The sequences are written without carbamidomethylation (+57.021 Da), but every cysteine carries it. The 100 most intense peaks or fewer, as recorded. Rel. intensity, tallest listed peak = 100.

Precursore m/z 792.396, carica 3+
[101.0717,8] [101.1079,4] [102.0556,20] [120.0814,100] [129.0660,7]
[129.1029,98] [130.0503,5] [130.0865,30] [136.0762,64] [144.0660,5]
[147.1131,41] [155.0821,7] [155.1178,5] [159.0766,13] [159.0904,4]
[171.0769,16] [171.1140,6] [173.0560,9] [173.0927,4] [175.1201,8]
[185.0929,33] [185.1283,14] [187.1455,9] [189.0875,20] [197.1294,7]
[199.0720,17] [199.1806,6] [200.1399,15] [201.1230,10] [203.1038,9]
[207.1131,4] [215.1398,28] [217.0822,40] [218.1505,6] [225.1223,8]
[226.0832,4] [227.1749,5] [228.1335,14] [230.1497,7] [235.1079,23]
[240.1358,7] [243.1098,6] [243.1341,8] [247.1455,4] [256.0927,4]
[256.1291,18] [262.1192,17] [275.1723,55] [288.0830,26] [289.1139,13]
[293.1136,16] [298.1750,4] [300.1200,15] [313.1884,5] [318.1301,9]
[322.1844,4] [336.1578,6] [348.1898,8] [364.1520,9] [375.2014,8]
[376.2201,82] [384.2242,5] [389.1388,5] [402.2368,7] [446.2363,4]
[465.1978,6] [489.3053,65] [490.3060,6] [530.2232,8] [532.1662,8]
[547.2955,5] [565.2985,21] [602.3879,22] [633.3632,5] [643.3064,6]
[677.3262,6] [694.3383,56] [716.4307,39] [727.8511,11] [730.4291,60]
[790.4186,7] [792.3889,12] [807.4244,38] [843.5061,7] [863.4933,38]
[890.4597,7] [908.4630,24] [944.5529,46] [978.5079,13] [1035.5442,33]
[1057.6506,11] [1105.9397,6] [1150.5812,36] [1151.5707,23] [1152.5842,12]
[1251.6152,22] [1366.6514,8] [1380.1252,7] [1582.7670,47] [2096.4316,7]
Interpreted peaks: 147.1131 is y1 +K; 218.1505 is y2 +A; 275.1723 is y3 +G; 376.2201 is y4 +T; 489.3053 is y5 +L; 602.3879 is y6 +I; 716.4307 is y7 +N; 863.4933 is y8 +F; 1035.5442 is y10 +GD; 1150.5812 is y11 +N[Deamidated]; 1251.6152 is y12 +T; 1366.6514 is y13 +D; 230.1497 is b2 +KT; 402.2368 is b4 +TA; 565.2985 is b5 +Y; 694.3383 is b6 +E; 807.4244 is b7 +L; 908.4630 is b8 +T; 129.1029 is y1-H2O; 130.0865 is y1-NH3; 200.1399 is y2-H2O; 201.1230 is y2-NH3; 313.1884 is b3-H2O; 384.2242 is b4-H2O; 547.2955 is b5-H2O; 677.3262 is b6-NH3; 890.4597 is b8-H2O; 101.1079 is a1; 792.3889 is p+++; 101.0717 is internal GA-CO; 129.0660 is internal GA; 155.0821 is internal TA-H2O; 159.0766 is internal TG; 173.0560 is internal N[Deamidated]G; 173.0927 is internal TA; 185.0929 is internal TT-H2O; 187.1455 is internal LT-CO; 189.0875 is internal TD-CO; 197.1294 is internal LT-H2O; 199.0720 is internal TD-H2O; 199.1806 is internal IL-CO; 203.1038 is internal TT; 207.1131 is internal AY-CO; 215.1398 is internal LT; 217.0822 is internal TD; 225.1223 is internal EL-H2O; 227.1749 is internal IL; 228.1335 is internal NI; 235.1079 is internal AY; 243.1341 is internal EL; 262.1192 is internal FN; 288.0830 is internal N[Deamidated]GD; 293.1136 is internal YE; 300.1200 is internal TTD-H2O; 318.1301 is internal TTD; 336.1578 is internal TAY; 364.1520 is internal AYE; 375.2014 is internal FNI; 465.1978 is internal TAYE; 102.0556 is imm(E); 120.0814 is imm(F); 136.0762 is imm(Y); 490.3060 is y5 iso1
Assignment: KTTAYELTTDTN[Deamidated]GDFNILTGAK
Reliability: 99%
Runners-up: -
Modifications: deamidation on N12 | Molecular formula: C103H163N25O39 | Calculated monoisotopic mass: 2374.1540 Da | Share of listed intensity explained: 76% | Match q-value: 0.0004

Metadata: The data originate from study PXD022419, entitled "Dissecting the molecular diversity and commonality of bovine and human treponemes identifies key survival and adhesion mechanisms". Experimental condition: organism: Treponema sp. T19; material: cell pellet. Proteolysis was carried out with trypsin. Instrument used: Q Exactive.